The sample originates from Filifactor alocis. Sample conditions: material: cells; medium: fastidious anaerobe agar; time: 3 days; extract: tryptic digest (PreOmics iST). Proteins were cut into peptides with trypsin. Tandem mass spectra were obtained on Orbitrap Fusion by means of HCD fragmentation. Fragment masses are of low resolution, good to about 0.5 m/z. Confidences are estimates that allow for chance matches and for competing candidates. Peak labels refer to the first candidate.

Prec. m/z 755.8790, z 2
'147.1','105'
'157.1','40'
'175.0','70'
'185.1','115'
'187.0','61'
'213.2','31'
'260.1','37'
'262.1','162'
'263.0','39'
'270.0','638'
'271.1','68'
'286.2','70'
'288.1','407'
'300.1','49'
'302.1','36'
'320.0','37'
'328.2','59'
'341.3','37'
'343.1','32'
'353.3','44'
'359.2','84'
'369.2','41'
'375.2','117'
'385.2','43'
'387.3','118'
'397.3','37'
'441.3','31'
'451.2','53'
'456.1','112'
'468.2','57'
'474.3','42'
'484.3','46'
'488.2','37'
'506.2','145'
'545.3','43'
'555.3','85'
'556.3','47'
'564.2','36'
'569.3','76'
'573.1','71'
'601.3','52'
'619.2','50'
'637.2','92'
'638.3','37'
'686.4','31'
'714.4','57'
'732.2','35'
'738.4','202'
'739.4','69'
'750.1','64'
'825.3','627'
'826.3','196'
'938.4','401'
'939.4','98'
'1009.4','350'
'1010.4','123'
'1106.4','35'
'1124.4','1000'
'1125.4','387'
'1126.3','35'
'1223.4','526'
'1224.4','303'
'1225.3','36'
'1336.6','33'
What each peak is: [(1124.4, "y10"), (270.0, "b3-H2O"), (825.3, "y7"), (1223.4, "y11"), (288.1, "b3"), (938.4, "y8"), (1125.4, "y10 isotope"), (1009.4, "y9"), (1224.4, "y11 isotope"), (738.4, "y6"), (826.3, "y7 isotope"), (262.1, "y2"), (506.2, "y4"), (1010.4, "y9 isotope"), (387.3, "b4"), (375.2, "y3"), (147.1, "y1 or a2"), (939.4, "y8 isotope"), (637.2, "y5"), (555.3, "b6-H2O"), (359.2, "a4"), (573.1, "b6"), (175.0, "b2"), (739.4, "y6 isotope"), (619.2, "y5-H2O"), (545.3, "a6"), (474.3, "a5"), (369.2, "b4-H2O"), (157.1, "b2-H2O"), (260.1, "a3"), (638.3, "y5 isotope"), (488.2, "y4-H2O"), (1106.4, "y10-H2O"), (1336.6, "y12"), (686.4, "b7")]
Proposed peptide: SSIVDALSTMMIDK (prob. 0.99)
Intensity explained: 82% | From protein: Glyceraldehyde-3-phosphate dehydrogenase (gap, D6GSK9) | Position in protein: 295-308 | Species: Filifactor alocis | Neutral mass: 1509.743 Da | Residues the ladder does not order: D13-K14